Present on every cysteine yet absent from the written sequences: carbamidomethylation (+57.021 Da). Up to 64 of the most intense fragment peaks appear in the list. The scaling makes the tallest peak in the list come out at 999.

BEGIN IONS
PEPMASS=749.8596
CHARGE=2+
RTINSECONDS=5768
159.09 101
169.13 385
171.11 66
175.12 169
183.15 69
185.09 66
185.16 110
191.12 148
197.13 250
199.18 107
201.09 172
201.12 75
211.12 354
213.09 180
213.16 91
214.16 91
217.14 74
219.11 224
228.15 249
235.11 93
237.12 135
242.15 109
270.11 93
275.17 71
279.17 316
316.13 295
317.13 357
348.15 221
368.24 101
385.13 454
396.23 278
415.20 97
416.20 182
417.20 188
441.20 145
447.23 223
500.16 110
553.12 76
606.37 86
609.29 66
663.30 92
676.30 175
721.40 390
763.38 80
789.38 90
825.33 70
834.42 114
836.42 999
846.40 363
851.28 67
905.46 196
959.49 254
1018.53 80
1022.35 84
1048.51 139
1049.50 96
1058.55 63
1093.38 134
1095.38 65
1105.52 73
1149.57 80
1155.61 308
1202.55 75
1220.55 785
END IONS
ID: ARPAPLDDPDGDFL
Reliability: 0.99
Runners-up: none found
Modifications: none
Formula: C66H99N17O23
Error: -3.6 ppm
Backbone bonds with an ion: 8 of 13
Taxon: Ruegeria pomeroyi
Observed mass: 1497.705 Da
Fragment matches: 211.12: b2-17, 228.15: b2, 270.11: internal PDG, 279.17: y2, 368.24: a4, 385.13: internal DPDG, 396.23: b4, 441.20: internal PLDD, 606.37: b6, 609.29: internal PAPLDD, 663.30: y6, 721.40: b7, 836.42: b8, 1048.51: b10, 1105.52: b11, 1202.55: b12-18, 1220.55: b12

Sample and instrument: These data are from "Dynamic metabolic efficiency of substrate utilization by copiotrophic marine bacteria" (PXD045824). Species in the dataset: Alteromonas macleodii and Ruegeria pomeroyi DSS-3. Recorded for this sample: strain: DSS-3; material: cells; medium: acetate. Protease: trypsin. Spectra were acquired on Orbitrap Fusion.